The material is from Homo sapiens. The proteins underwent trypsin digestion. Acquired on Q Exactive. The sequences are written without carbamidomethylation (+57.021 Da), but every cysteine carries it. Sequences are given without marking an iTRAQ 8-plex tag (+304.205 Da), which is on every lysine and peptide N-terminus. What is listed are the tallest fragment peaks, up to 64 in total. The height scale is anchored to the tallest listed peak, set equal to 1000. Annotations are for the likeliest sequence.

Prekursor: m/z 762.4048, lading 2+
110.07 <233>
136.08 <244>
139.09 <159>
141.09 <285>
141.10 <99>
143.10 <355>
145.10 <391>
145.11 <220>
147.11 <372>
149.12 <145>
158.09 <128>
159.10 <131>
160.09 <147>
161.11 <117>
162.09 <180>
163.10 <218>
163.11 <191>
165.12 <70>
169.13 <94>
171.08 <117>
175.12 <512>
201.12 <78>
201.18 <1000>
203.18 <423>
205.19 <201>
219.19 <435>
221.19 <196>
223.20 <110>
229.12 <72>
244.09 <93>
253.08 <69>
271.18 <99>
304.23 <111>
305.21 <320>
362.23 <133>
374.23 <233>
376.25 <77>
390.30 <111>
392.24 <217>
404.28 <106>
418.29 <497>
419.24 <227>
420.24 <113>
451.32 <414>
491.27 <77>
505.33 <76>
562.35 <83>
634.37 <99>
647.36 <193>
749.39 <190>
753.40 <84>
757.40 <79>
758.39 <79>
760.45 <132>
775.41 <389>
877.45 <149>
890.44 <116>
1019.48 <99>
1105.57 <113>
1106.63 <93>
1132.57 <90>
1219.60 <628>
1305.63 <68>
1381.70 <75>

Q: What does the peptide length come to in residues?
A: It contains 10 residues.

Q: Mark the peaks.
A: [(175.12, "y1 +R"), (419.24, "y3 +ML"), (647.36, "y5 +VE"), (775.41, "y6 +Q"), (890.44, "y7 +D"), (1019.48, "y8 +E"), (1132.57, "y9 +L"), (392.24, "b1 +S"), (505.33, "b2 +L"), (634.37, "b3 +E"), (749.39, "b4 +D"), (877.45, "b5 +Q"), (1105.57, "b7 +VE"), (158.09, "y1-NH3"), (271.18, "y2-NH3"), (757.40, "y6-H2O"), (758.39, "y6-NH3"), (1219.60, "b8-NH3"), (753.40, "prec-H2O^2")]

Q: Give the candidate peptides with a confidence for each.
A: SLEDQVEMLR
Probability correct: 0.99